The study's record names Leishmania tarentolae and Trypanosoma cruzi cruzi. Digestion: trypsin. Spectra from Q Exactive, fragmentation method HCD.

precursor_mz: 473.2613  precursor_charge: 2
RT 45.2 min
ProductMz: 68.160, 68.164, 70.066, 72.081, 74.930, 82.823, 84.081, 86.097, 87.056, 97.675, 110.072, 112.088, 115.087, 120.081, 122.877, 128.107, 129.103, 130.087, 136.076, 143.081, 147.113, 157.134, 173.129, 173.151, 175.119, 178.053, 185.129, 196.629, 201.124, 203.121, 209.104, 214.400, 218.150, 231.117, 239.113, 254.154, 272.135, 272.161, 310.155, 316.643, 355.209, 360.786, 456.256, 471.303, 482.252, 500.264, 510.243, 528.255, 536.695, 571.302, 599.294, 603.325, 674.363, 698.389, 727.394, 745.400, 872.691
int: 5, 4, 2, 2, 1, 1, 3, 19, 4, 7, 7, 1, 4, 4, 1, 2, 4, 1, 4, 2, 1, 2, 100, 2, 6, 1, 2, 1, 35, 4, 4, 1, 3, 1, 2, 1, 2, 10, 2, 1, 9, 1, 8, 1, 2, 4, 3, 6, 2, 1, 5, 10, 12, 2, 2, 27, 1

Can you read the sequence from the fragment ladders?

The neutral mass calculated from the precursor m/z 473.2613 and charge 2+ is 944.508 Da.

y ions in order from the C-terminus, measured from water plus a proton (19.018):
y1 147.113: +128.095 = K
y2 218.150: +71.037 = A
y3 355.209: +137.059 = H
y4 456.256: +101.047 = T
y5 603.325: +147.069 = F
y6 674.363: +71.038 = A
y7 745.400: +71.037 = A
Step from the final y ion to the whole peptide (MH+): 200.12 = perhaps L/I + S, or T + V (order unknown)

From a start of one proton (1.007), the b ions read from the N-terminal end:
b2 201.124: +200.117 = perhaps L/I + S, or T + V (order unknown)
b3 272.161: +71.037 = A

That gives [gap 200.117]AAFTHAK; these steps do not settle the rest.

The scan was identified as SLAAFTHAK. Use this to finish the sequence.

200.117 = SL (calculated 200.116)
Whole peptide: calculated 944.508 Da, measured 944.508.

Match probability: 0.99
Ions assigned: 84.081 is Imm-K-NH3, 86.097 is Imm-L/I, 110.072 is Imm-H, 115.087 is internal AA-CO, 120.081 is Imm-F, 129.103 is y1-H2O, 130.087 is y1-NH3, 143.081 is internal AA, 147.113 is y1, 157.134 is internal LA-CO, 173.129 is a2, 185.129 is internal LA, 201.124 is b2, 209.104 is internal HA, 218.150 is y2, 239.113 is internal TH, 272.161 is b3, 355.209 is y3, 456.256 is y4, 603.325 is y5, 674.363 is y6, 727.394 is y7-H2O, 745.400 is y7